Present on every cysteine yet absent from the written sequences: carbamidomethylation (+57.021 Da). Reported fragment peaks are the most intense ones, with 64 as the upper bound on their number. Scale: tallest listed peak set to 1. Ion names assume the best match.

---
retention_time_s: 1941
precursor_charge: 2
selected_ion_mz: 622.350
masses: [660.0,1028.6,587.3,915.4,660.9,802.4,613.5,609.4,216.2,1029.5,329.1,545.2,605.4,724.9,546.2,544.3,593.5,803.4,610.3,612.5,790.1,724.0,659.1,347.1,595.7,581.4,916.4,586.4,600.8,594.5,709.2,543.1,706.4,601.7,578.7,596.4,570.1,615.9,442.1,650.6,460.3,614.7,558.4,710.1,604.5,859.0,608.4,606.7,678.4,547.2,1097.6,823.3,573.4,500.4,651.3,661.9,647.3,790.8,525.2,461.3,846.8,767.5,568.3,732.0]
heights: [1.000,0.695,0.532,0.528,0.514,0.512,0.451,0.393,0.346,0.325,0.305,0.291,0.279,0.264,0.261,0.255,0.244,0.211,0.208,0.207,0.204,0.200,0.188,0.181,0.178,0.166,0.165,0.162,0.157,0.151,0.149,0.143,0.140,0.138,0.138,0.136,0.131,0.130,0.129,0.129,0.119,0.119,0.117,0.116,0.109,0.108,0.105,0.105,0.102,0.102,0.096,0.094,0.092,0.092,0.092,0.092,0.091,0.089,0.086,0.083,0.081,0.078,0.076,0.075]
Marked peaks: 347.1 (y3), 460.3 (y4), 573.4 (y5), 802.4 (y7), 915.4 (y8), 1028.6 (y9), 578.7 (y10²⁺), 216.2 (b2), 329.1 (b3), 442.1 (b4), 1097.6 (b10), 767.5 (b7-NH3), 613.5 (parent-H2O²⁺), 803.4 (y7 isotope), 916.4 (y8 isotope), 1029.5 (y9 isotope)
Assignment: SQLINDILAEK
Match confidence: 99%
Modifications: none
Formula: C54H94N14O19
Backbone bonds with an ion: 8 of 10
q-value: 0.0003
Measured neutral mass: 1242.685 Da

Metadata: Source organism: Eubacterium limosum. Proteome of Eubacterium limosum grown on gamma-butyrobetaine to identify enzymes for its demethylation. Four biological replicate cultures were analyzed; comparison to lactate-grown cells comes from earlier datasets. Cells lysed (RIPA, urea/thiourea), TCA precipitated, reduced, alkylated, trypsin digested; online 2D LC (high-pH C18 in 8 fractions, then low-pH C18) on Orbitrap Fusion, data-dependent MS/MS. Experimental condition: strain: ATCC 8486; genome: CP019962.1; material: cells; treatment: gamma-butyrobetaine as growth substrate; dose: 50 mM; medium: defined anaerobic low salt medium. The sample was digested using trypsin. Data acquired on Orbitrap Fusion. Fragment masses are of low resolution, good to about 0.5 m/z.